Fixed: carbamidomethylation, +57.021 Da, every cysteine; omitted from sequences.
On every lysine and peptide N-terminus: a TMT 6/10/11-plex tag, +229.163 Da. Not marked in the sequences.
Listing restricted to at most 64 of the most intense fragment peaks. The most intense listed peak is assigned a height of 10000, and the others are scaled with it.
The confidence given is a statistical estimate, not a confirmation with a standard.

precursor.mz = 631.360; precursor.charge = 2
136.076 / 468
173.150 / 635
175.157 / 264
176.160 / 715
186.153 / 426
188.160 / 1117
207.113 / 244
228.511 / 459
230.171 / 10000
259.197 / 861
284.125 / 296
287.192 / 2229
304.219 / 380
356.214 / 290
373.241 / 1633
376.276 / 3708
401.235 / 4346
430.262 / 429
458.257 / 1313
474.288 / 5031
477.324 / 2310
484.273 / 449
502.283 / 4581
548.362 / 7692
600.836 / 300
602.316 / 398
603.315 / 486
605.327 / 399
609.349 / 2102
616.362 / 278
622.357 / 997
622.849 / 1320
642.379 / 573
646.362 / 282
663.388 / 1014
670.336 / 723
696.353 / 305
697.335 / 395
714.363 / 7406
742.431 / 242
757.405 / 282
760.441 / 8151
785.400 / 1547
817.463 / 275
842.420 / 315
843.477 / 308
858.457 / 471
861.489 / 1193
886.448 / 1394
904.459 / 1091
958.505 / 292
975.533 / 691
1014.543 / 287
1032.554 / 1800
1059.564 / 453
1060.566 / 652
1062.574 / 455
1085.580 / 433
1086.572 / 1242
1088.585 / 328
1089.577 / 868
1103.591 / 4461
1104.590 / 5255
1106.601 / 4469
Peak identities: 376.28 [y1], 477.32 [y2], 548.36 [y3], 663.39 [y4], 760.44 [y5], 861.49 [y6], 975.53 [y7], 287.19 [b1], 401.24 [b2], 502.28 [b3], 714.36 [b5], 785.40 [b6], 886.45 [b7], 646.36 [y4-NH3], 742.43 [y5-H2O], 843.48 [y6-H2O], 958.51 [y7-NH3], 484.27 [b3-H2O], 696.35 [b5-H2O], 697.34 [b5-NH3], 259.20 [a1], 373.24 [a2], 474.29 [a3], 757.41 [a6], 858.46 [a7], 622.36 [prec-H2O^2], 622.85 [prec-NH3^2], 284.13 [internal PDA], 230.17 [cleaved tag]
Call: GNTPDATK [0.99]
Molecular formula: C48[13C]8H94N12[15N]2O18; Calculated mass: 1260.7080 Da; Intensity explained: 67%; Backbone bonds with an ion: 7 of 7; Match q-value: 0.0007; Precursor neutral mass: 1260.705 Da; Residues whose order the peaks leave open: none

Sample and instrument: Sample source (organism): Saccharomyces cerevisiae. Recorded for this sample: strain: BY4743 (diploid); material: isolated nuclei. Protease used: trypsin. Spectrometer: Q Exactive.